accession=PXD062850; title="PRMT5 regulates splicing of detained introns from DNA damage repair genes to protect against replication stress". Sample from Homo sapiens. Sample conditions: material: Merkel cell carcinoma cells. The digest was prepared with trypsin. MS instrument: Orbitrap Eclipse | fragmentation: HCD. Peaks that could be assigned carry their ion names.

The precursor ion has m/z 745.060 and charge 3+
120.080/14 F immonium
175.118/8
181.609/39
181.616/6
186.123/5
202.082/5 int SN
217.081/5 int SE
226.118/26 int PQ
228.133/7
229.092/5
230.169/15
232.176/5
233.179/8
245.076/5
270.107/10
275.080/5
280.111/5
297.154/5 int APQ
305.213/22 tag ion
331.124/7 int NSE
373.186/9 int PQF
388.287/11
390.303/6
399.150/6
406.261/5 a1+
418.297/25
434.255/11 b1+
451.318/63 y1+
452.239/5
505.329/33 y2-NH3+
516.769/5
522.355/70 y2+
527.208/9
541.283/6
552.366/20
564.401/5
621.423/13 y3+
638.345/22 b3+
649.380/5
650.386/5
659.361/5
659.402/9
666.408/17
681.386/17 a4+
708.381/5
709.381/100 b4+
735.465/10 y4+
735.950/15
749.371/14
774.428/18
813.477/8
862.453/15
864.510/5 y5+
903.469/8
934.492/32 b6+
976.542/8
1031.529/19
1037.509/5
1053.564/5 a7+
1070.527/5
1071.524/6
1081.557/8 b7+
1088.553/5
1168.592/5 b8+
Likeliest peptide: [TMTpro]-EFGAPQFSNSENVAK[TMTpro]
Certainty: confident
PTMs: a TMTpro tag on the N-terminus and a TMTpro tag on K15
Formula: C87[13C]14H155N21[15N]4O31
Theoretical neutral mass: 2232.1672 Da
Share of listed intensity explained: 56%
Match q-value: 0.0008
Protein: Islet cell autoantigen 1-like protein (ICA1L, Q8NDH6)
Measured neutral mass: 2232.158 Da
Residues whose order the peaks leave open: F2-G3, P5-Q6, N9-S10